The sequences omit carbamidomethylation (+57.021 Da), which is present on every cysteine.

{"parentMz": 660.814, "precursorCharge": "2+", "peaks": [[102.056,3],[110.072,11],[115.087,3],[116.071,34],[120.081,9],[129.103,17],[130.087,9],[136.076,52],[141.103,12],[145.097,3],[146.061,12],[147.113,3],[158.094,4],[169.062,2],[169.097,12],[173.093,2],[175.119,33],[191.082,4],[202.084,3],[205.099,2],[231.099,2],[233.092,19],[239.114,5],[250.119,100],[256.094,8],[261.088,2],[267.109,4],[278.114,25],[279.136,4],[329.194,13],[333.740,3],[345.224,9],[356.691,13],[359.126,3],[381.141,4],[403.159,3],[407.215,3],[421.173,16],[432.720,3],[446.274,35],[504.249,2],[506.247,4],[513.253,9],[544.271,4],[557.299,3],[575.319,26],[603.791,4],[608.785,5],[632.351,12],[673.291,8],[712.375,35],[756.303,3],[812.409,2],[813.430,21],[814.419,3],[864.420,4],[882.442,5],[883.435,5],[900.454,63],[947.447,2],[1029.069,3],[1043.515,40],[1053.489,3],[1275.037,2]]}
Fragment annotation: 175.12 = y(1) +R, 345.22 = y(3) +GI, 446.27 = y(4) +T, 575.32 = y(5) +E, 712.38 = y(6) +H, 356.69 = y(6)^2, 813.43 = y(7) +T, 407.22 = y(7)^2, 900.45 = y(8) +S, 1043.52 = y(9) +E[Methyl], 603.79 = y(10)^2 +Y, 278.11 = b(2) +NY, 421.17 = b(3) +E[Methyl], 158.09 = y(1)-NH3, 557.30 = y(5)-H2O, 882.44 = y(8)-H2O, 883.44 = y(8)-NH3, 513.25 = y(9)-H2O^2, 261.09 = b(2)-NH3, 403.16 = b(3)-H2O, 250.12 = a(2), 231.10 = int(E[Methyl]S), 239.11 = int(TH), 267.11 = int(HE), 102.06 = immonium E, 110.07 = immonium H, 136.08 = immonium Y
Rank 1: NYE[Methyl]STHETGIR
Match confidence: 90%
Formula: C55H85N17O21; Monoisotopic mass: 1319.6106 Da; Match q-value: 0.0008; Source protein: Plectin/eS10 N-terminal domain-containing protein (NCU06743, F5HE85); Taxon: Neurospora crassa; Neutral mass: 1319.613 Da; Order not fixed by the main ion series: G9-I10

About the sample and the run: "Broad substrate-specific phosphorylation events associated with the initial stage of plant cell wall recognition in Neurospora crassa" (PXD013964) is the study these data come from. Sample organism: Neurospora crassa. Sample conditions: strain: FGSC 2489; genotype: wild type; medium: Vogel's salts, pre-grown on 2% sucrose; treatment: cellobiose; dose: 0.5%; time: 2 minute. Proteins were subjected to digestion with trypsin. Instrument used: Q Exactive.